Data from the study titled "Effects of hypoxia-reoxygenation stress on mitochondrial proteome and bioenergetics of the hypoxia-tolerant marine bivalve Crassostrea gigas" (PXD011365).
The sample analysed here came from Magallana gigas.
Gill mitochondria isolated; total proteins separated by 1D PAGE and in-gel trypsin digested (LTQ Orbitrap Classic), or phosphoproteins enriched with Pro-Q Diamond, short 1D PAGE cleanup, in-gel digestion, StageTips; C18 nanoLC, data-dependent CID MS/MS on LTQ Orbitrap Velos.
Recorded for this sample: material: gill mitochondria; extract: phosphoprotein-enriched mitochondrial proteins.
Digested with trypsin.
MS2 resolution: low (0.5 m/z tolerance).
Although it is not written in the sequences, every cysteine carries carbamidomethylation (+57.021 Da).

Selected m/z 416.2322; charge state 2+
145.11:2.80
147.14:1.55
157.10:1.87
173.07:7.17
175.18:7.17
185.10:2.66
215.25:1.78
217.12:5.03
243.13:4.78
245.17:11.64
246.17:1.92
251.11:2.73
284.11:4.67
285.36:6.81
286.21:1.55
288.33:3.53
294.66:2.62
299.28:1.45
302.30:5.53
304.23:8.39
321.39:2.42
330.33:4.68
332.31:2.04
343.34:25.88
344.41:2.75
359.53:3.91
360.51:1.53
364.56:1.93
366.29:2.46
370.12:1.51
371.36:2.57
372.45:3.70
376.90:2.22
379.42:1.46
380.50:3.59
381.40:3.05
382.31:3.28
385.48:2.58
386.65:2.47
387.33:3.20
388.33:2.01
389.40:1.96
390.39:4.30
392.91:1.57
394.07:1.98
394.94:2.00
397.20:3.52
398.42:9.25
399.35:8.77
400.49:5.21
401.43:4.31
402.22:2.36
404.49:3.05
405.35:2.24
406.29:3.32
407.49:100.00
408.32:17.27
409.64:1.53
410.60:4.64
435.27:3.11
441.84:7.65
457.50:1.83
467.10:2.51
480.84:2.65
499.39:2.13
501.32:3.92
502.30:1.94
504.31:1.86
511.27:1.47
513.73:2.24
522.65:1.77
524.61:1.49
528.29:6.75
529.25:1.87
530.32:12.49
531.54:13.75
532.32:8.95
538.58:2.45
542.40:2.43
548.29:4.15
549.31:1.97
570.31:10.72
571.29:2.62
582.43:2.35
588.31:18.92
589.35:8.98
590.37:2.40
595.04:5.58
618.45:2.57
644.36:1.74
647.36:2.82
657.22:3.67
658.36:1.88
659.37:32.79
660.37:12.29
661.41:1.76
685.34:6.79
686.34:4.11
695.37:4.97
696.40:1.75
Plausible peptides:
* ATELLER 0.85
Molecular formula: C35H62N10O13 | Calculated monoisotopic mass: 830.4498 Da | Share of listed intensity explained: 36% | Backbone bonds with an ion: 4 of 6 | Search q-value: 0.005 | Source protein: NADH dehydrogenase [ubiquinone] 1 beta subcomplex subunit 9 (A0A8W8KG45) | Residues: 71-77 | Precursor neutral mass: 830.450 Da | Order not shown by the fragments: A1-T2
Matched peaks: {"407.49": "prec-H2O++", "659.37": "y5", "530.32": "y4", "660.37": "y5 M+1", "304.23": "y2", "173.07": "b2", "175.18": "y1", "528.29": "b5", "284.11": "b3-H2O", "397.20": "b4-H2O", "145.11": "a2", "529.25": "b5 M+1"}